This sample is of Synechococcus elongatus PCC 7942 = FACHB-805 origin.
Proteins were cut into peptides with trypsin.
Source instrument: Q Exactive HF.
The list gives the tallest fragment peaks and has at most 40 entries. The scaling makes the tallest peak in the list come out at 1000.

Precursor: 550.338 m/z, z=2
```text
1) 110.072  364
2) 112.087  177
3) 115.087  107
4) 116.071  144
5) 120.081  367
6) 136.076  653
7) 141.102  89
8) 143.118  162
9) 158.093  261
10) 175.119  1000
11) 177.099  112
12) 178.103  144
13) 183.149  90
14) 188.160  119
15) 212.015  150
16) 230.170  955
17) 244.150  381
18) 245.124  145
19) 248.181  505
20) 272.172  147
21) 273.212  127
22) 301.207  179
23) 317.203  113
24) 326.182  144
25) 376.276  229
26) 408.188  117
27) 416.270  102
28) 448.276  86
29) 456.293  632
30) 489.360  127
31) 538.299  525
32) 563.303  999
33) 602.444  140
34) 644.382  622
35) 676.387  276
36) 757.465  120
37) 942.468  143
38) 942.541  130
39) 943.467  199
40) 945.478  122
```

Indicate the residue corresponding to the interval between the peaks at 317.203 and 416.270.
Gap: 99.067 | Match: valine (V) | Residue mass: 99.068

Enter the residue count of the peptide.
Residue count: 8.

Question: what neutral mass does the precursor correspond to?
Multiplying (m/z − 1.00728) by 2 gives a neutral mass of 1098.661 Da.

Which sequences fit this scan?
- [TMT6plex]-SVLDLPAR - very strong, 99%

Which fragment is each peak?
y1 175.119; y4 456.293; b1 317.203; b2 416.270; b4 644.382; b5 757.465; y1-NH3 158.093; y3-NH3 326.182; immonium R-NH3 112.087; tag ion 230.170

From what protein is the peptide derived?
Thioredoxin domain-containing protein (Synpcc7942_2539, Q31K50), residues 154 to 161; the same sequence is also encoded elsewhere (other genes: 1).